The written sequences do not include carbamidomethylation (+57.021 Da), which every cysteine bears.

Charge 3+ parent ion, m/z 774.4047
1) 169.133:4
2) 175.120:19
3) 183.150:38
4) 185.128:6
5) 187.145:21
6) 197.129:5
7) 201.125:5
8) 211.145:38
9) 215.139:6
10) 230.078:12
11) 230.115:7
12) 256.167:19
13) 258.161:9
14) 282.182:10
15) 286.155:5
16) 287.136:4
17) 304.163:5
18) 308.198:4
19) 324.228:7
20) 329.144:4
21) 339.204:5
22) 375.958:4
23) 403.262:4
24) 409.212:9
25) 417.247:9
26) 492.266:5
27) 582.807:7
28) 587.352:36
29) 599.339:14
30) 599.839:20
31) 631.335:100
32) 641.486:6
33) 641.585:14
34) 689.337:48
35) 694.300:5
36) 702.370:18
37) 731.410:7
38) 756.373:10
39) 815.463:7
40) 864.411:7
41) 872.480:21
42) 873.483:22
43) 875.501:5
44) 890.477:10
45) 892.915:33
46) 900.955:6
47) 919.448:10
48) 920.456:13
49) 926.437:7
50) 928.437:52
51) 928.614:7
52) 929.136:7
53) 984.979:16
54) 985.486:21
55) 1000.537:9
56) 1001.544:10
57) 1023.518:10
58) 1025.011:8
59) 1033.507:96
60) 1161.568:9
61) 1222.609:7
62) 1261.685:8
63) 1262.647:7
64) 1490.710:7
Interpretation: GVVPLAGTDGETTTQGLDGLLER plus a sodium ion in place of a proton (+21.982 Da), site not determined 90%
From protein: Fructose-bisphosphate aldolase C (Aldoc, P05063)
Organism: Mus musculus
Observed mass: 2320.192 Da
Ion assignments:
- 1033.507: y20²⁺
- 928.437: y18²⁺
- 689.337: y20³⁺
- 183.150: internal PL-CO
- 211.145: internal PL
- 587.352: y5
- 892.915: y17²⁺
- 873.483: y8 iso1
- 872.480: y8
- 985.486: y19²⁺ iso1
- 175.120: y1
- 256.167: b3
- 702.370: y6
- 984.979: y19²⁺
- 1001.544: y9 iso1
- 756.373: y14²⁺
- 919.448: y18-H2O²⁺
- 282.182: internal PLA
- 417.247: y3
- 1000.537: y9
- 864.411: y16²⁺
- 815.463: y7
- 230.115: internal TQ
- 185.128: internal LA
- 197.129: internal VP
- 286.155: y2-H2O
- 492.266: y9-NH3²⁺
- 304.163: y2
- 339.204: internal PLAG
- 287.136: y2-NH3
- 169.133: internal VP-CO

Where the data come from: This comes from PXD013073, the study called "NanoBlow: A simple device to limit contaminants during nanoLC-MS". This sample is of Mus musculus origin. Conditions of this sample: material: brain tryptic digest; dose: 100 ng peptide injected. Proteolysis: trypsin. Tandem mass spectra were obtained on Q Exactive by means of HCD fragmentation.